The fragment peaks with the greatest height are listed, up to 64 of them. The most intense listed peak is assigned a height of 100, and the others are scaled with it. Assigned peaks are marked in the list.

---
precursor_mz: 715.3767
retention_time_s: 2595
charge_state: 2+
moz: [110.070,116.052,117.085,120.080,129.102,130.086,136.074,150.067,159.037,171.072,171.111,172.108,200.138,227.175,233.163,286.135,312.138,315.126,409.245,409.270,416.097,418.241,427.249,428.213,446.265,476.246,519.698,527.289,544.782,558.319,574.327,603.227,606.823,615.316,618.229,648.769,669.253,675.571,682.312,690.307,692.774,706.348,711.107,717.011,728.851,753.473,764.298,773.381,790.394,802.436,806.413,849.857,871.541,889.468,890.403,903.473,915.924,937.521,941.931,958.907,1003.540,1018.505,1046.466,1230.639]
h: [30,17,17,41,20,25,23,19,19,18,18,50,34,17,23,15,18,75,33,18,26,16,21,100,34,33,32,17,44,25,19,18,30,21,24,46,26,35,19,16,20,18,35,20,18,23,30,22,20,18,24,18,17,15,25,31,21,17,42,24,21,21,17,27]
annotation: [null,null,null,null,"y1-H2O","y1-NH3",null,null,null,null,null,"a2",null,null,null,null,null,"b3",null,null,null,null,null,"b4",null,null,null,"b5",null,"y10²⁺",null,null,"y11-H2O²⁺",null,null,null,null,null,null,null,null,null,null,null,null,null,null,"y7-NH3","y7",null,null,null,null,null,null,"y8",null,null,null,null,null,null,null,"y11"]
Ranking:
- (+43.01)-GVDLVLNSLAEEK - 30%
- another sequence or form - 70%
Measured neutral mass: 1428.739 Da

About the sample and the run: The sample is from Homo sapiens. Conditions of this sample: strain: HepaRG; material: differentiated HepaRG cells. Protein cleavage by trypsin. Recorded on 6550 iFunnel Q-TOF LC/MS.